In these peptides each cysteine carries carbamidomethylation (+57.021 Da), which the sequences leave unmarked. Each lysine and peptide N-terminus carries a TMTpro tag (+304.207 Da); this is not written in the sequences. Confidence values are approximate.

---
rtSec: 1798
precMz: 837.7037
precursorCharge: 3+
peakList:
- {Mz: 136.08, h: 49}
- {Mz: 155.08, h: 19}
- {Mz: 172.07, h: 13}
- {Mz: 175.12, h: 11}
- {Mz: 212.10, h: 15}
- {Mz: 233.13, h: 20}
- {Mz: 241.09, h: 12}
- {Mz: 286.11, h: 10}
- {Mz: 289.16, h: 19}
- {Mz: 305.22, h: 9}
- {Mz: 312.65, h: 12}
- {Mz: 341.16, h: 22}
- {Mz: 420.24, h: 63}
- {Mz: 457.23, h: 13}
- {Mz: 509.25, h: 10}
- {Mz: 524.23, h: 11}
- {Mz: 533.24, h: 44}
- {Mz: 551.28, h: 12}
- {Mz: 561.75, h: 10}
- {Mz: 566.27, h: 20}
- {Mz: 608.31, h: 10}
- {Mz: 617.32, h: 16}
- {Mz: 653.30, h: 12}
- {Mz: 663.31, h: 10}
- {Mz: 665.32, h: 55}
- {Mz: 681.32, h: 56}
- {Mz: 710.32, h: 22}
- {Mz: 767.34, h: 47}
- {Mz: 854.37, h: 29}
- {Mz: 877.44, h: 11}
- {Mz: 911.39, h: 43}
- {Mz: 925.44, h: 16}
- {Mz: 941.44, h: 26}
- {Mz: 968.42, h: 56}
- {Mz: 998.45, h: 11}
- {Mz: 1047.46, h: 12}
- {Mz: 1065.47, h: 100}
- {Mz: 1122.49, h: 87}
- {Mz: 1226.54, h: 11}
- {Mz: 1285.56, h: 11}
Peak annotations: {"136.08": "immonium Y", "155.08": "int(GP)", "172.07": "int(GN)", "175.12": "y1", "212.10": "int(GGP)", "286.11": "int(GGGN)", "289.16": "y3", "305.22": "whole tag", "420.24": "b1", "509.25": "y5", "524.23": "y13-H2O²⁺", "533.24": "y13²⁺", "561.75": "y14²⁺", "566.27": "y6", "617.32": "b4-CH4SO", "653.30": "y7", "663.31": "b4-H2O", "681.32": "b4", "710.32": "y8", "767.34": "y9", "854.37": "y10", "877.44": "b6-CH4SO", "911.39": "y11", "941.44": "b6", "968.42": "y12", "998.45": "b7", "1047.46": "y13-H2O", "1065.47": "y13", "1122.49": "y14", "1226.54": "b10", "1285.56": "y15"}
Peptide candidates:
1) N[Deamidated]M[Oxidation]GGPYGGGNYGPGGSGGSGGYGGR, probability 85%
2) N[Deamidated]MGGP[Oxidation]YGGGNYGPGGSGGSGGYGGR, probability 10%
These differ only in where the modification sits.
PTMs: deamidation on N1 and oxidation on M2
Source protein: Heterogeneous nuclear ribonucleoproteins A2/B1 (HNRNPA2B1, P22626)
Position in protein: 326-350
Organism: Homo sapiens
Neutral mass: 2510.089 Da
Order not shown by the fragments: M2-G4, P5-Y6, G8-N10, G21-Y22

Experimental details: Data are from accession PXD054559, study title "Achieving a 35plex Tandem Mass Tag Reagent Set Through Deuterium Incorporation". The sample originates from Homo sapiens. Sample conditions: material: cells. Proteolytic enzyme: trypsin. Note that fragmentation was by HCD.